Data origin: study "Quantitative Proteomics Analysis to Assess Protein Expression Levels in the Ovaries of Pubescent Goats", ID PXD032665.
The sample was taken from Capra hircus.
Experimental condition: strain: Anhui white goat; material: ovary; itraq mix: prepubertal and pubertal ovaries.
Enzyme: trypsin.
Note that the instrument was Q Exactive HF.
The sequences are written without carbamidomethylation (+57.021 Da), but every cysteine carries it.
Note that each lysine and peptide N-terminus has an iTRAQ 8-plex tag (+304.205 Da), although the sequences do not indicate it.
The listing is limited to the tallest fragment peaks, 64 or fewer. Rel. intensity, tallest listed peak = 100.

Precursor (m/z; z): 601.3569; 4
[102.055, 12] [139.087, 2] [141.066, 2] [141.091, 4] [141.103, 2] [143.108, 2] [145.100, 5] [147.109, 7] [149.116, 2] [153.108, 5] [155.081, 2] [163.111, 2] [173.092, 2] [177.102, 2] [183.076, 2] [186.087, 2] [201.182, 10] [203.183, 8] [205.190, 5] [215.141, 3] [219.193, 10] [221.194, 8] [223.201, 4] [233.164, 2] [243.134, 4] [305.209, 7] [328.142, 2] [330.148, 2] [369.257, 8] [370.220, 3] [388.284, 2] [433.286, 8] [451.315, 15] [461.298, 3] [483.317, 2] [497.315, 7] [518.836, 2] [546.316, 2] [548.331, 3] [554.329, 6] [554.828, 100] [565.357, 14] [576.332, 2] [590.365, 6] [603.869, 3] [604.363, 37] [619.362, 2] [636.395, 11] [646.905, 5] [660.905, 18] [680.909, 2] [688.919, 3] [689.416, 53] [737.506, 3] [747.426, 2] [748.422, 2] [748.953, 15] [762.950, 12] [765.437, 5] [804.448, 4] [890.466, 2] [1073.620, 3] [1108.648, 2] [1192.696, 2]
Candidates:
1. KQQDVLGFLEANK - 0.99
Mods: only the fixed ones | Formula: C87[13C]21H180N27[15N]3O30 | Precursor error: -4.7 ppm | Intensity explained: 67% | Bonds covered: 12 of 12 | Taxon: Capra hircus | Order not shown by the fragments: none
Ions assigned:
[102.055, 12](immonium E) [139.087, 2](?) [141.066, 2](?) [141.091, 4](?) [141.103, 2](?) [143.108, 2](?) [145.100, 5](?) [147.109, 7](?) [149.116, 2](?) [153.108, 5](?) [155.081, 2](?) [163.111, 2](?) [173.092, 2](?) [177.102, 2](?) [183.076, 2](?) [186.087, 2](int(AN)) [201.182, 10](?) [203.183, 8](?) [205.190, 5](?) [215.141, 3](?) [219.193, 10](?) [221.194, 8](?) [223.201, 4](?) [233.164, 2](?) [243.134, 4](int(LE)) [305.209, 7](tag ion) [328.142, 2](?) [330.148, 2](?) [369.257, 8](b1++) [370.220, 3](?) [388.284, 2](?) [433.286, 8](b2++) [451.315, 15](y1) [461.298, 3](?) [483.317, 2](?) [497.315, 7](b3++) [518.836, 2](?) [546.316, 2](b4-NH3++) [548.331, 3](y2-NH3) [554.329, 6](?) [554.828, 100](b4++) [565.357, 14](y2) [576.332, 2](?) [590.365, 6](?) [603.869, 3](?) [604.363, 37](b5++) [619.362, 2](y3-NH3) [636.395, 11](y3) [646.905, 5](?) [660.905, 18](b6++) [680.909, 2](?) [688.919, 3](?) [689.416, 53](b7++) [737.506, 3](b1) [747.426, 2](y4-H2O) [748.422, 2](?) [748.953, 15](?) [762.950, 12](b8++) [765.437, 5](y4) [804.448, 4](?) [890.466, 2](?) [1073.620, 3](?) [1108.648, 2](b4) [1192.696, 2](?)